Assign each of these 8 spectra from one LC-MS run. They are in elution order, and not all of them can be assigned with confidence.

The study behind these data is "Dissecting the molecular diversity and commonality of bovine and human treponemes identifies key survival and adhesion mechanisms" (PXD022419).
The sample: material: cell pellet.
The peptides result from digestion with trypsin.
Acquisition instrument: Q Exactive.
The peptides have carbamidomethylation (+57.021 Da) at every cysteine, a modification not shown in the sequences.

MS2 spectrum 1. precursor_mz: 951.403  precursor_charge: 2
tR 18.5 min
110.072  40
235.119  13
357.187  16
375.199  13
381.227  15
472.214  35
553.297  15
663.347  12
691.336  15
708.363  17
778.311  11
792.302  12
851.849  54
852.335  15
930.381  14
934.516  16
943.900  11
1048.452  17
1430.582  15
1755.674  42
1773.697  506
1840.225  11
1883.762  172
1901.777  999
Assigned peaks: 1430.582 y13 | 357.187 b3 +AER | 472.214 b4 +D | 792.302 b14 2+ | 1755.674 b16 +TA | 1901.777 parent
Peptide: AERDEQNMGNASEETAK and a sodium ion in place of a proton (+21.982 Da), position not fixed by the fragments (0.40)

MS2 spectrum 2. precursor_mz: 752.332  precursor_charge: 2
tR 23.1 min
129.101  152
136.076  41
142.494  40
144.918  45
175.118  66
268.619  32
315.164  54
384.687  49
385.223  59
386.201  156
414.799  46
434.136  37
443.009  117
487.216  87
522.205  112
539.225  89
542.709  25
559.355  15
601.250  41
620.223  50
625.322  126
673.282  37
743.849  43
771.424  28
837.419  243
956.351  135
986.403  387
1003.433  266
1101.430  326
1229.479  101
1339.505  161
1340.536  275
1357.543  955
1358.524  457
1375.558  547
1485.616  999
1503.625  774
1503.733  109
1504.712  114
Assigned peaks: 837.419 y6 | 315.164 b3 +NSL | 386.201 b4 +A | 986.403 b8 | 1101.430 b9 +D | 1229.479 b10 +Q | 1357.543 b11 +Q | 129.101 y1-H2O | 542.709 b9-NH3 2+ | 1340.536 b11-NH3 | 136.076 immonium Y
Peptide: NSLAQDYRDQQK and a calcium ion in place of two protons (+37.947 Da), position not fixed by the fragments (0.90)

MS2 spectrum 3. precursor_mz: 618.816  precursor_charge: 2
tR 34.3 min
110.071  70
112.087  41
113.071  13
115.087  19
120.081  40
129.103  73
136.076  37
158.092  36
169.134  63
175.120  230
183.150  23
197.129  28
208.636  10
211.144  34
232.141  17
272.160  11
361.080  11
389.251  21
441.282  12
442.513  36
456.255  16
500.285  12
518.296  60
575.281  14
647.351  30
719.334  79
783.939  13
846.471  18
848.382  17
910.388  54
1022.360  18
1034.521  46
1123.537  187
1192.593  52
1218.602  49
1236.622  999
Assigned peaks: 175.120 y1 +R | 389.251 y3 +IT | 518.296 y4 +E | 1123.537 y10 | 211.144 b2 +LP | 719.334 b7 | 848.382 b8 +E | 158.092 y1-NH3 | 500.285 y4-H2O | 910.388 y8-NH3 | 183.150 a2 | 1236.622 parent | 112.087 immonium R-NH3
Peptide: LPVTGNDEITR, carrying a sodium ion in place of a proton (+21.982 Da) at an undetermined site (0.90)

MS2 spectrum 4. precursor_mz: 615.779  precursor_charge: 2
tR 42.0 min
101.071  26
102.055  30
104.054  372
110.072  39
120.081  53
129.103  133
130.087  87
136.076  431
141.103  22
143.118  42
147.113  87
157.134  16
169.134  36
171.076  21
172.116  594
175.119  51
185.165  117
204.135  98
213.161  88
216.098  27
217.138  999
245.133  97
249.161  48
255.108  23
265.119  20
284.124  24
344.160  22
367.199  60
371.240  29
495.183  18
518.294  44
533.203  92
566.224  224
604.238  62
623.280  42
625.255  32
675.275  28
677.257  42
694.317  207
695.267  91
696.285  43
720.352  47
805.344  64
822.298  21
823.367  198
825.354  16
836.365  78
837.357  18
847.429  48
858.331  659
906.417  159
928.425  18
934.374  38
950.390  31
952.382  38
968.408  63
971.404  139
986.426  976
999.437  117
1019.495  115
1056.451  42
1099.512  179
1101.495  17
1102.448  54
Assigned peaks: none
Peptide: no reliable match

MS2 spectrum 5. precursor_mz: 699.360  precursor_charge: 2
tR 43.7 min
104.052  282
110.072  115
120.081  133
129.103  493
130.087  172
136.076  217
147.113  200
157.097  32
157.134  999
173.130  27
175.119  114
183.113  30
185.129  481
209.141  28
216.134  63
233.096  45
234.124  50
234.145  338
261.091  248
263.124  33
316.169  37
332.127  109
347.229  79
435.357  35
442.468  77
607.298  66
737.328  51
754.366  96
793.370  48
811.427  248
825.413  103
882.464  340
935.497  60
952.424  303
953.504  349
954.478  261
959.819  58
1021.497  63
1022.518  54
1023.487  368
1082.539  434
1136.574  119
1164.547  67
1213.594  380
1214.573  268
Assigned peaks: none
Peptide: no peptide assigned

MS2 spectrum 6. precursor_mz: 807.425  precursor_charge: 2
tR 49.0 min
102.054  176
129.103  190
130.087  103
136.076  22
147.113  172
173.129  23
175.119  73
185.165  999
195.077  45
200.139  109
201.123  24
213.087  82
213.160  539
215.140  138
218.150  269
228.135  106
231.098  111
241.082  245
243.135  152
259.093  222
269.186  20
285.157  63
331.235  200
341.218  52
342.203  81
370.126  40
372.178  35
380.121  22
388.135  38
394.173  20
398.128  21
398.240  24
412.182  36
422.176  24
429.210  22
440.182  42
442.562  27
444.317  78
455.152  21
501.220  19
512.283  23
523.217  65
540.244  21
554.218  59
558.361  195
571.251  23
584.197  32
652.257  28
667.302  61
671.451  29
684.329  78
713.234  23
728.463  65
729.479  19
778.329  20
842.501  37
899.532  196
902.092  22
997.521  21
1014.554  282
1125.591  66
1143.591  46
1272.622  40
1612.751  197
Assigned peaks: 147.113 y1 +K | 218.150 y2 +A | 331.235 y3 +I | 444.317 y4 +I | 558.361 y5 +N | 671.451 y6 +I | 728.463 y7 +G | 842.501 y8 +N | 899.532 y9 +G | 1014.554 y10 +N(deam) | 1143.591 y11 +E | 1272.622 y12 +E | 213.160 b2 +VL | 342.203 b3 +E | 129.103 y1-H2O | 130.087 y1-NH3 | 200.139 y2-H2O | 201.123 y2-NH3 | 997.521 y10-NH3 | 1125.591 y11-H2O | 185.165 a2 | 215.140 LE-CO internal | 228.135 IN internal | 231.098 EE-CO internal | 241.082 EE-H2O internal | 243.135 LE internal | 259.093 EE internal | 285.157 NGI internal | 341.218 INI internal | 370.126 EEE-H2O internal | 372.178 LEE internal | 388.135 EEE internal | 398.240 GINI internal | 501.220 LEEE internal | 102.054 immonium E
Peptide: VLEEEN(deam)GNGINIIAK (0.99)
Molecular formula: C69H116N18O26
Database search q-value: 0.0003
Residues the ladder does not order: V1-L2

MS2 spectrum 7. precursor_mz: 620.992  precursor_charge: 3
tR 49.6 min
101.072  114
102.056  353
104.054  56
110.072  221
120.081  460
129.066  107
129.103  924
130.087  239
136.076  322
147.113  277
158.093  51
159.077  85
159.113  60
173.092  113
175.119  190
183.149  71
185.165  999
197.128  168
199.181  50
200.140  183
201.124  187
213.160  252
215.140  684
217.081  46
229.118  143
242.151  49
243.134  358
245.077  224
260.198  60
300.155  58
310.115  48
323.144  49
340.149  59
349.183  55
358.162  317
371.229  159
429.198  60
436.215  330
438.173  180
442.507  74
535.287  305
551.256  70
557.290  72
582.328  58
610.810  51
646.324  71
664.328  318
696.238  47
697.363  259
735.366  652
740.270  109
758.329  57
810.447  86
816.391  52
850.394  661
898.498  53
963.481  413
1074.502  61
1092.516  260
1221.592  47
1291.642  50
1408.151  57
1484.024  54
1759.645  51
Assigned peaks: 175.119 y1 +R | 349.183 y3 +SS | 436.215 y4 +S | 535.287 y5 +V | 664.328 y6 +E | 735.366 y7 +A | 850.394 y8 +N(deam) | 963.481 y9 +I | 1092.516 y10 +E | 610.810 y11 2+ +K | 1291.642 y12 +A | 646.324 y12 2+ | 213.160 b2 +VL | 898.498 b8 | 158.093 y1-NH3 | 1074.502 y10-H2O | 816.391 y15-NH3 2+ | 185.165 a2 | 300.155 DLA internal | 340.149 LED-H2O internal | 358.162 LED internal | 371.229 KEI internal | 429.198 EDLA internal | 102.056 immonium E
Peptide: VLEDLAKEIN(deam)AEVSSSR (0.99)
Molecular formula: C78H133N21O31
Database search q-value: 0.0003
Residues the ladder does not order: V1-L2, E3-L5

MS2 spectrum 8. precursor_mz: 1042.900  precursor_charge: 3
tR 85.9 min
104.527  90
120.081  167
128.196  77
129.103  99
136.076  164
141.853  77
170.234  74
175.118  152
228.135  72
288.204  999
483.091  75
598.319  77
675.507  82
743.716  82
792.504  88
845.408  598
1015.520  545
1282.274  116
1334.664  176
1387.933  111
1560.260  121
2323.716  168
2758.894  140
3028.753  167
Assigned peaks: 175.118 y1 +R | 288.204 y2 +I | 845.408 y8 | 1015.520 y10 +GI | 1334.664 y13 +FTA | 228.135 VQ internal | 120.081 immonium F | 136.076 immonium Y
Peptide: KYIGSYIVQLGGIDALVFTAGIGENAADIR at M+2 (0.60)